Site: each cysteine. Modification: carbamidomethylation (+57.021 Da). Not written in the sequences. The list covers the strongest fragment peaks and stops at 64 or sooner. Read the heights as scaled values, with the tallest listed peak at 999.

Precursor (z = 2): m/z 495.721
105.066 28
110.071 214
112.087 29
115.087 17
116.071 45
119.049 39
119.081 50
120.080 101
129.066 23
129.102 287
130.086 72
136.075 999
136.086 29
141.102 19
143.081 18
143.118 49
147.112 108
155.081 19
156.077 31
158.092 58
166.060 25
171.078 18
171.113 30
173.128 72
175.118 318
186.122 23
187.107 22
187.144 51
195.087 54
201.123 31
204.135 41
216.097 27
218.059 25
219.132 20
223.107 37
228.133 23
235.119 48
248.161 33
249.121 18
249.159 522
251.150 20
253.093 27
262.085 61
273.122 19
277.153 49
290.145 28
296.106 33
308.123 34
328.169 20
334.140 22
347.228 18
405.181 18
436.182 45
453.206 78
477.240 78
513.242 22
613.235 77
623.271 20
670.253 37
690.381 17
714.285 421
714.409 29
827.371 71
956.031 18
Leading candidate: YITCYDR
Probability: 99%
Modified residues: only the fixed ones
Calculated mass: 989.4277 Da
Intensity explained: 57%
Backbone bonds with an ion: 6 of 6
Source protein: serine C-palmitoyltransferase (DASC09_045740, A0AAV5QR88)
Position in protein: 134-140
Annotated peaks: {"112.087": "immonium R-NH3", "136.075": "immonium Y", "158.092": "y1-NH3", "175.118": "y1", "249.159": "a2", "262.085": "internal-TC", "273.122": "y2-NH3", "277.153": "b2", "290.145": "y2", "405.181": "y6-H2O 2+", "436.182": "y3-NH3", "453.206": "y3", "613.235": "y4", "714.285": "y5", "827.371": "y6"}

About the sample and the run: The analysed material came from Saccharomycopsis capsularis. Recorded for this sample: strain: NRRL Y-17639; genotype: tRNA-Leu(CAG) deletion; material: cells; treatment: sporulation condition; medium: YM agar; time: 24 days at 25 °C. Cleavage enzyme: trypsin. Instrument: Q Exactive; fragmentation: HCD.